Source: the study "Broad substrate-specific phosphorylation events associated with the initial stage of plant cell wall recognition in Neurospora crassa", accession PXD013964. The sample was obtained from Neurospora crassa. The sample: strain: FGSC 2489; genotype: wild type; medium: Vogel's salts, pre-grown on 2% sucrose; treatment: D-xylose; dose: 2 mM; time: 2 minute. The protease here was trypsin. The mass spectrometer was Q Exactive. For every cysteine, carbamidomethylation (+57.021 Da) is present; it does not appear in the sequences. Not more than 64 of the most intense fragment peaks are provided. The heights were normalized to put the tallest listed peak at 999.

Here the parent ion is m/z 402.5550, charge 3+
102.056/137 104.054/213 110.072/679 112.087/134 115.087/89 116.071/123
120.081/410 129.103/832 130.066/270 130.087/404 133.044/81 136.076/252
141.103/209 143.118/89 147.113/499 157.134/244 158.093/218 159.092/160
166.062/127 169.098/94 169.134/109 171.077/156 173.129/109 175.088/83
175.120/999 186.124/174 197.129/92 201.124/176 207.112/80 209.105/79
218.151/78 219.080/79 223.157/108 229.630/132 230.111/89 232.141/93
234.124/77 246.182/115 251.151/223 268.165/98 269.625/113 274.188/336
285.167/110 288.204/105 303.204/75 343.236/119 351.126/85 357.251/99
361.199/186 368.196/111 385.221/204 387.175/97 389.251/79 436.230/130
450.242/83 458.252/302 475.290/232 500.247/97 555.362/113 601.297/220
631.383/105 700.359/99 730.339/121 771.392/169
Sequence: ALIHAGANPWR, firm
Mods: none
Chemical formula: C55H84N18O13
Calculated mass: 1204.6465 Da
Mass error: -2.8 ppm
From protein: Transcription factor SWI6 (NCU07587, Q7SBG9)
Organism: Neurospora crassa
Stretches of unproven order: A1-H4, G6-N8
What each peak is: 175.12 y1 +R, 361.20 y2 +W, 458.25 y3 +P, 229.63 y3^2+, 700.36 y6 +GAN, 771.39 y7 +A, 158.09 y1-17, 157.13 a2, 110.07 imm H, 112.09 imm R-17, 159.09 imm W